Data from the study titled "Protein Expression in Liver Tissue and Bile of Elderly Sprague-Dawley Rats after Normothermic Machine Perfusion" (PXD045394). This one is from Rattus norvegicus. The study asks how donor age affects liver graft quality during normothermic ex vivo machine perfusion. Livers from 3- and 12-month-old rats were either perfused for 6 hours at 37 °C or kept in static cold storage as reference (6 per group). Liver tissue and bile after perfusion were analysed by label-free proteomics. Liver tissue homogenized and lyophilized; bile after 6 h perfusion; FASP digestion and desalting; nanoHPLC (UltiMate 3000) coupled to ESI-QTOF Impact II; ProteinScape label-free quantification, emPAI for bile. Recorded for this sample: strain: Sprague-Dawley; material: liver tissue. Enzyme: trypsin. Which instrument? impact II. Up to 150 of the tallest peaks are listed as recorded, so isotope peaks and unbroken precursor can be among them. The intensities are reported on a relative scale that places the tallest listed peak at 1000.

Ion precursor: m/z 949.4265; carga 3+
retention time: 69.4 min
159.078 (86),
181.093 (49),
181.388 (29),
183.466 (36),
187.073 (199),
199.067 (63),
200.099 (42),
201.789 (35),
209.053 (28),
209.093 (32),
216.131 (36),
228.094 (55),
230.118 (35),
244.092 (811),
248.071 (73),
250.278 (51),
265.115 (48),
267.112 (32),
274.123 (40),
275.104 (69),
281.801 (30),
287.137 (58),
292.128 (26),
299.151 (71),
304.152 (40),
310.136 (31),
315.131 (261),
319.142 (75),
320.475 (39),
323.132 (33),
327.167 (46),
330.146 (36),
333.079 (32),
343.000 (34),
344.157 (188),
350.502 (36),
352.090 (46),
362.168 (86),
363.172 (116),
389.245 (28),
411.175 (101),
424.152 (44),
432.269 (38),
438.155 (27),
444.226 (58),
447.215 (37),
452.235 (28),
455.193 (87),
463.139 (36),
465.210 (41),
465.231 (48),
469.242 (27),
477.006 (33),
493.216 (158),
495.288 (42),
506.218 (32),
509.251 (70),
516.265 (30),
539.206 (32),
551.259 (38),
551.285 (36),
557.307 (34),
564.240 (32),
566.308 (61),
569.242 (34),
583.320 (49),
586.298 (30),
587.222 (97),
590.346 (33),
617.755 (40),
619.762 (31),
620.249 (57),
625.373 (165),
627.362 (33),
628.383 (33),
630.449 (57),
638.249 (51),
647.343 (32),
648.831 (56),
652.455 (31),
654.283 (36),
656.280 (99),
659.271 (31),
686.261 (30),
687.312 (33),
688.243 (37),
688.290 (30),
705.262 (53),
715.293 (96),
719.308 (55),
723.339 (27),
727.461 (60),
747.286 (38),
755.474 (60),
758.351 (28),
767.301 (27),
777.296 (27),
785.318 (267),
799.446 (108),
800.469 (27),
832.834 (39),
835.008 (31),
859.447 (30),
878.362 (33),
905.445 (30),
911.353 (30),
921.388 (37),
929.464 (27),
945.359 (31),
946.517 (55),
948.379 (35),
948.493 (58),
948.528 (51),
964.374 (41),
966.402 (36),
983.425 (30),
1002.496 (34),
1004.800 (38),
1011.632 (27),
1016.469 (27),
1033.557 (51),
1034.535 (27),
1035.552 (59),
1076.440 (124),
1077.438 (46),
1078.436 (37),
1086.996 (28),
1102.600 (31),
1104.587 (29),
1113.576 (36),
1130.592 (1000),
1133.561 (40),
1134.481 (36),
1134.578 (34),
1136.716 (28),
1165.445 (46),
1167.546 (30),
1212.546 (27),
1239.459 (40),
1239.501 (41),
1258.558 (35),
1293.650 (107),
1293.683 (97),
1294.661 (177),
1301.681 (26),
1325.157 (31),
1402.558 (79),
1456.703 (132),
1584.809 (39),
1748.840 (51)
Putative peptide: DAGAPTYMYEYQYYPSFSSPQRPK
Estimated confidence: 90%
PTMs: none
Molecular formula: C131H180N30O40S
Protein: Liver carboxylesterase 1F (Ces1f, Q64573)
Residues: 437-460
Protein's organism: Rattus norvegicus
Observed mass: 2845.258 Da
Assignments:
1130.592 y(10)+
244.092 b(3)+
785.318 int PTYMYE
315.131 b(4)+
187.073 b(2)+
625.373 y(5)+
493.216 int PTYM
1456.703 y(12)+
799.446 y(7)+
1293.650 y(11)+
656.280 int PTYMY
587.222 int YMYE
455.193 int YQY
159.078 a(2)+
287.137 a(4)+
946.517 y(8)+
1033.557 y(9)+
327.167 int GAPT
424.152 int MYE
1584.809 y(13)+
1113.576 y(10)-NH3+
647.343 y(11)++
1167.546 y(18)++